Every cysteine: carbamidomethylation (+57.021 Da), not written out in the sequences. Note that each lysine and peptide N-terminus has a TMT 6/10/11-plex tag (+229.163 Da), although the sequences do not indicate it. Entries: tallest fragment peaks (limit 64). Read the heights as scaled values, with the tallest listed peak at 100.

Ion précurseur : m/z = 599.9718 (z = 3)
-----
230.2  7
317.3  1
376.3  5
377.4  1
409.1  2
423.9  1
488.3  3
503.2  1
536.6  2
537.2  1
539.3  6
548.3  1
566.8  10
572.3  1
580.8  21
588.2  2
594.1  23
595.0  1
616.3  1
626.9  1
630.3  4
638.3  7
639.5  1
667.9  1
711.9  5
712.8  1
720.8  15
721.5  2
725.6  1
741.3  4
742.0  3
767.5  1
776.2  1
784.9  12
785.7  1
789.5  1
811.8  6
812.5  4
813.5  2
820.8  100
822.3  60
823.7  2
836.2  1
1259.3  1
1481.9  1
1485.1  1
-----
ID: SFMNNWEVYK, carrying a sodium ion in place of a proton (+21.982 Da) at an undetermined site (confidence 0.40)
Annotated peaks: {"376.3": "y1", "377.4": "y1 isotope", "488.3": "y5²⁺", "539.3": "y2", "580.8": "b7²⁺", "594.1": "prec-H2O³⁺", "630.3": "b8²⁺", "638.3": "y3", "639.5": "y3 isotope", "711.9": "b9²⁺", "741.3": "y9²⁺"}

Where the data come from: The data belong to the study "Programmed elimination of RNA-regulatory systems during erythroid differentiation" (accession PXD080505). The study's record names Homo sapiens and Mus musculus. Sample conditions: material: sorted blood reticulocytes; method: TMT multiplexed, SPS-MS3 with FAIMS; fraction: BPRP fraction 03. Proteolysis: trypsin. MS2 fragmentation method: CID. Fragment m/z values are accurate only to about 0.5.